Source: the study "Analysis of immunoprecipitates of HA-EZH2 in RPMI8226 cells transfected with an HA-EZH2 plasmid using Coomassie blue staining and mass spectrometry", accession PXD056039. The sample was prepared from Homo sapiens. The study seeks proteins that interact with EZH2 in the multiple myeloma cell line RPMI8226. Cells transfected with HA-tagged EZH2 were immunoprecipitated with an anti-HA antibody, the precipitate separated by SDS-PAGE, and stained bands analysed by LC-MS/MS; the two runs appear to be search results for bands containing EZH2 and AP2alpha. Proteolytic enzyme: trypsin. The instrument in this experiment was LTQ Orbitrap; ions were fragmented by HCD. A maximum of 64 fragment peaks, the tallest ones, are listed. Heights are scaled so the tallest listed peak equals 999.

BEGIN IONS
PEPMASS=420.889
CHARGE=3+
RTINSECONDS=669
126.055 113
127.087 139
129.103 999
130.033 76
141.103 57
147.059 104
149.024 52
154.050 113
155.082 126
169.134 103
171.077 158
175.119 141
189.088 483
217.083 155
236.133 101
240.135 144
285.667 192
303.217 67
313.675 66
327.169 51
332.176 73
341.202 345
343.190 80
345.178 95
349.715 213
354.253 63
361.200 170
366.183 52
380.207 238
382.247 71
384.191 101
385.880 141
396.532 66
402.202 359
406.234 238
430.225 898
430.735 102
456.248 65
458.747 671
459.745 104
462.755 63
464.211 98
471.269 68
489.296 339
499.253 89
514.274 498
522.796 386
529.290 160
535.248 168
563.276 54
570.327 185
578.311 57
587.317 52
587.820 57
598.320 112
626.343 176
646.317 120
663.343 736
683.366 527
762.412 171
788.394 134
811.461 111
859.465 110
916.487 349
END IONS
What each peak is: 303.217 (y2 +RK), 489.296 (y3 +W), 663.343 (y4 +C[+71.0371]), 332.176 (y4^2), 762.412 (y5 +V), 859.465 (y6 +P), 916.487 (y7 +G), 458.747 (y7^2), 522.796 (y8^2 +K), 587.317 (y9^2 +E), 217.083 (b2 +SE), 345.178 (b3 +K), 402.202 (b4 +G), 499.253 (b5 +P), 598.320 (b6 +V), 129.103 (y1-H2O), 646.317 (y4-NH3), 578.311 (y9-H2O^2), 327.169 (b3-H2O), 384.191 (b4-H2O), 189.088 (a2), 570.327 (a6), 127.087 (GP-CO internal), 155.082 (GP internal), 343.190 (WR internal), 382.247 (KGPV internal), 587.820 (y9^2 iso1)
Leading candidate: SEKGPVC[+71.0371]WRK
Reliability: 0.90
PTMs: propionamide on C7
Calculated mass: 1259.6445 Da
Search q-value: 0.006
Source protein: Histone-lysine N-methyltransferase EZH2 (EZH2, Q15910)
Residues: 8-17
Taxon: Homo sapiens
Residues whose order the peaks leave open: R9-K10